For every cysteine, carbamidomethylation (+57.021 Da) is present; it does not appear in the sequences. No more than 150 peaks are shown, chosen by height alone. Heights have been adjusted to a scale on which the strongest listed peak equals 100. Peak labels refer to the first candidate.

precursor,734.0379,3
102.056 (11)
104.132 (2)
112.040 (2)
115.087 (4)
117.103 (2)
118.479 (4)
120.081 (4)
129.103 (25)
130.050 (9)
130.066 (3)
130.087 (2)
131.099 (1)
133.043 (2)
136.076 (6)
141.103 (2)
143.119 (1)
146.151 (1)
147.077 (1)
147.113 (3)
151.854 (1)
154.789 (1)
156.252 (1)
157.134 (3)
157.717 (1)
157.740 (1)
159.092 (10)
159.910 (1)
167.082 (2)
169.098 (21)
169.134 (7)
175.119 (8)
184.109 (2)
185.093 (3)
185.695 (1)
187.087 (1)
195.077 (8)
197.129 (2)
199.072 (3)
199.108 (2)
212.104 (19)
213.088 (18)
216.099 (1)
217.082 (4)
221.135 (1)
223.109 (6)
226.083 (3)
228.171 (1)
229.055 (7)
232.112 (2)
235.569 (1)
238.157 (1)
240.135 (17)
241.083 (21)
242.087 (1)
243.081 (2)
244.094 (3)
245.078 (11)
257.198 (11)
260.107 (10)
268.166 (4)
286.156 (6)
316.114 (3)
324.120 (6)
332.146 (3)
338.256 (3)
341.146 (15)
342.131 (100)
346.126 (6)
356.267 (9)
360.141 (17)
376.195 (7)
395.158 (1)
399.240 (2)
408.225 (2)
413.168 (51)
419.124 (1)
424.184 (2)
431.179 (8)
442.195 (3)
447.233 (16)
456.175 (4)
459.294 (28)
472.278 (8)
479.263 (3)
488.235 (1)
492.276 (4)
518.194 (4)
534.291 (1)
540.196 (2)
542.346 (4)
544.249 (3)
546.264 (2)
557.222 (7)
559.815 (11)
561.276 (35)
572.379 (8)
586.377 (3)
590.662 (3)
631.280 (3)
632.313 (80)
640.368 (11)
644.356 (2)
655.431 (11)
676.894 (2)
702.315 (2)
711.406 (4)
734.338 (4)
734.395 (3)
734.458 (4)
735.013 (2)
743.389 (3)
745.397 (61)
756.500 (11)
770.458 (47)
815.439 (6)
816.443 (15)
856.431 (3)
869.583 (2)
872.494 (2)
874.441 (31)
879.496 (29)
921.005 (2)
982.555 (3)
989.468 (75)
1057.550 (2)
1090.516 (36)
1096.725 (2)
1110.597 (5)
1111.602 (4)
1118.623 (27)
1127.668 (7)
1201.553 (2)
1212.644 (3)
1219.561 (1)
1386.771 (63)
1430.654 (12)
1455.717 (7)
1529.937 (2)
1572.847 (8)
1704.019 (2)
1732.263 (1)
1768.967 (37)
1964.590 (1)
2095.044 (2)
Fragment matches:
102.056 → immonium E
129.103 → b_2 2+
159.092 → immonium W
175.119 → y_1
257.198 → b_2
338.256 → b_3-H2O
341.146 → internal PNE
346.126 → internal ETN(deam)
356.267 → b_3
376.195 → y_3
399.240 → internal VWL
442.195 → internal PNET
447.233 → y_4
456.175 → internal DPNE
542.346 → b_4
544.249 → y_5-NH3
557.222 → internal PNETN(deam)
561.276 → y_5
632.313 → y_6
655.431 → b_5
745.397 → y_7
770.458 → b_6
856.431 → y_8-H2O
874.441 → y_8
989.468 → y_9
1090.516 → y_10
1110.597 → b_9
1111.602 → b_9 13C
1201.553 → y_11-H2O
1219.561 → y_11
1430.654 → y_13
1455.717 → b_12
Candidates, best first:
1. KKVWLDPNETN(deam)EIANANSR: almost certain
PTMs: deamidation on N11
Elemental formula: C94H150N28O33
Precursor mass error: -0.1 ppm
Share of listed intensity explained: 41%
Organism: Mus musculus

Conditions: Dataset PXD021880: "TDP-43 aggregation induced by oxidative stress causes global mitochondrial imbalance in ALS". The sample material stems from Mus musculus. Enzymatic digestion was performed using trypsin. Tandem mass spectra were obtained on Q Exactive HF. The software merged each recognised isotope cluster into one peak at charge 1.